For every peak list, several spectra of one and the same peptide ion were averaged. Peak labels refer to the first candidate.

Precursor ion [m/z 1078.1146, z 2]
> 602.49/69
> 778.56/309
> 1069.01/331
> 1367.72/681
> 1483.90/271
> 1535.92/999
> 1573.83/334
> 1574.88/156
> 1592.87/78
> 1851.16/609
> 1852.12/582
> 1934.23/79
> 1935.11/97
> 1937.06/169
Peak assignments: 1535.92 -> y11 | 778.56 -> b5 | 1367.72 -> b10 | 602.49 -> b3-H2O | 1573.83 -> b12-H2O | 1069.01 -> precursor-H2O(2+) | 1574.88 -> b12-H2O 13C
Likeliest peptide: [iTRAQ8plex]-LSDSAYEIALSHIK[iTRAQ8plex]
Posterior probability: 60%

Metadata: The biological material was derived from Arabidopsis thaliana. Fragment ions were generated by CID. Fragment tolerance: 0.5 m/z.